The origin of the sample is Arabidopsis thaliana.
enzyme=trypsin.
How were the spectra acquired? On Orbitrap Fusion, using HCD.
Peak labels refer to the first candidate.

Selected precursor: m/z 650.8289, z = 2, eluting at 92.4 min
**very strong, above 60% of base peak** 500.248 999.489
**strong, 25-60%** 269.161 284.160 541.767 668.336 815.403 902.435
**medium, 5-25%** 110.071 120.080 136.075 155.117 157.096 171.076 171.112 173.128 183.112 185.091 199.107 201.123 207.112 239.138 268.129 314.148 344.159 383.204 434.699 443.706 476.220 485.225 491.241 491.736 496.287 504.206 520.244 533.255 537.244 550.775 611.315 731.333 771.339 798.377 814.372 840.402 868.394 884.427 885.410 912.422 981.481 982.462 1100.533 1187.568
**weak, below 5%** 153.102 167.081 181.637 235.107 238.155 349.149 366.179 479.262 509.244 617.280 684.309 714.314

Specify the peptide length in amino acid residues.
The peptide is 12 residues long.

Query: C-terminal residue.
Leucine or isoleucine, written L/I.

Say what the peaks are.
500.25: y9++, 999.49: y9, 902.44: y8, 815.40: y7, 668.34: y6, 541.77: y10-H2O++, 284.16: b3-H2O, 269.16: y2, 183.11: b2-H2O, 110.07: Imm-H, 550.78: y10++, 185.09: int(PS), 201.12: b2, 383.20: y3, 496.29: y4, 982.46: y9-NH3, 611.32: y5, 173.13: a2, 798.38: y7-NH3, 199.11: int(TP), 157.10: int(PS-CO), 120.08: Imm-F, 885.41: y8-NH3, 1100.53: y10, 884.43: y8-H2O, 171.11: int(TP-CO), 981.48: y9-H2O, 1187.57: y11, 207.11: int(SF-CO), 504.21: int(PSFGD), 491.24: y9-H2O++, 491.74: y9-NH3++, 479.26: y4-NH3, 366.18: y3-NH3, 167.08: int(PS-H2O), 235.11: int(SF)

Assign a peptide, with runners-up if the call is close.
LSTPSFGDLNHL (99%)